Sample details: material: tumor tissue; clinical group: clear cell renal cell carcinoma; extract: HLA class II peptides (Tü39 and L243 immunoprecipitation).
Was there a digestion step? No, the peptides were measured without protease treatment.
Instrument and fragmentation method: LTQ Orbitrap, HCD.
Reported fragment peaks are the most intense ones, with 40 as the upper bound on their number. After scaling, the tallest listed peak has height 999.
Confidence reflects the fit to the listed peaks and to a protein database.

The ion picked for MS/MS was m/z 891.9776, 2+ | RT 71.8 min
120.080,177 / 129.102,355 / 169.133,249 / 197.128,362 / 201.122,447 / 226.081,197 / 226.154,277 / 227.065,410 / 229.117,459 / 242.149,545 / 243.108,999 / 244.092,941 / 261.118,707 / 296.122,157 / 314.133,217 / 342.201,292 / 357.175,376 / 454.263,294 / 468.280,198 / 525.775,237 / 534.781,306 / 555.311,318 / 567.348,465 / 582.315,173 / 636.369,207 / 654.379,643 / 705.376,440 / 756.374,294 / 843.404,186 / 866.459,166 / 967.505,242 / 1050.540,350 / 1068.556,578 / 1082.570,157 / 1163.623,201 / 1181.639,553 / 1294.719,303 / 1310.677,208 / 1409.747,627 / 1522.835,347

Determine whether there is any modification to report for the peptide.
No modifications to list.

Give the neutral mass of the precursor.
1781.941 Da = 2 × (m/z − 1.00728).

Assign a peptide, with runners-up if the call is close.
{"VPKEISPDTTLLDLQN": "confident"}

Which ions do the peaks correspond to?
y2-H2O 243.108, y2-NH3 244.092, y2 261.118, b6 654.379, b13 1409.747, b10 1068.556, b11 1181.639, int. LQ 242.149, b5 567.348, int. LD 229.117, int. IS 201.122, b13²⁺ 705.376, y3-NH3 357.175, b2 197.128, b10-H2O 1050.540, b14 1522.835, int. PKEIS 555.311, b10²⁺ 534.781, b12 1294.719, b4 454.263, int. LLD 342.201, int. PK 226.154, a2 169.133, b9 967.505, b10-H2O²⁺ 525.775, int. PDT 314.133, b6-H2O 636.369, b11-H2O 1163.623, int. PKEI 468.280, b11-H2O²⁺ 582.315, b8 866.459, int. PDT-H2O 296.122

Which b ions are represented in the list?
b2, b4, b5, b6, b8, b9, b10, b11, b12, b13 and b14.

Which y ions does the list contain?
y2.

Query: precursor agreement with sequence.
We calculate m/z 891.9778, so the error is -0.3 ppm.